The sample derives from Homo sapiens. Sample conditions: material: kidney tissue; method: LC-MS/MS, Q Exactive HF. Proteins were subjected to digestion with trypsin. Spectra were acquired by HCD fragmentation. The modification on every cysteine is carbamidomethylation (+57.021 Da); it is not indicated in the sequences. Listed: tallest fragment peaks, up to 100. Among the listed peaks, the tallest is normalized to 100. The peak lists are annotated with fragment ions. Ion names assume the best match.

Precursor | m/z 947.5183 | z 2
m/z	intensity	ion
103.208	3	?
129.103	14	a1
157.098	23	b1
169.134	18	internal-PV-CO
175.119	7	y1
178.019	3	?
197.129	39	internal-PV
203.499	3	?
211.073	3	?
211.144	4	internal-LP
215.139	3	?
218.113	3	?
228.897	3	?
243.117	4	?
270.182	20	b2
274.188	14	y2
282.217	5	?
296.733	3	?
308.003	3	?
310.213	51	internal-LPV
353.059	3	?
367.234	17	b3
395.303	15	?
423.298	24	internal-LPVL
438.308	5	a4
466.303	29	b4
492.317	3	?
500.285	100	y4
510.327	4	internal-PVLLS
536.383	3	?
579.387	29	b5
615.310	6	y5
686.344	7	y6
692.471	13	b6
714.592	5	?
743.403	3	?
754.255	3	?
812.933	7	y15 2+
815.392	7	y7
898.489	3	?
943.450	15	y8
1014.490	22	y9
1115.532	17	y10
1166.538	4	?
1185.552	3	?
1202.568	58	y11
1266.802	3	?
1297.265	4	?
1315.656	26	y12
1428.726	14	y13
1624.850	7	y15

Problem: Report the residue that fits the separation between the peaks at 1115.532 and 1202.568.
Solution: The gap comes to 87.036. The residue that fits is serine (S), residue mass 87.032.

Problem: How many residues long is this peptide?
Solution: A total of 17 residues.

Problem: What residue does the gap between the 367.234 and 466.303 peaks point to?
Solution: Gap of 99.069 observed, consistent with residue mass 99.068 for valine (V).

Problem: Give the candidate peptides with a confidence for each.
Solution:
  [Carbamyl]-LLPVLLSTAQEADPEVR, 99%

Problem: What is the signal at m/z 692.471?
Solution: At m/z 692.471: b6, corresponding to the first 6 residues (LLPVLL), charge 1+.

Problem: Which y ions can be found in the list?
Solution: y1, y2, y4, y5, y6, y7, y8, y9, y10, y11, y12, y13 and y15.

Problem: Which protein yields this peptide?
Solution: Importin-4 (IPO4, Q8TEX9), residues 900 to 916.

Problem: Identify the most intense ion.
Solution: That's y4 at m/z 500.285, in other words the last 4 residues (PEVR), charge 1+.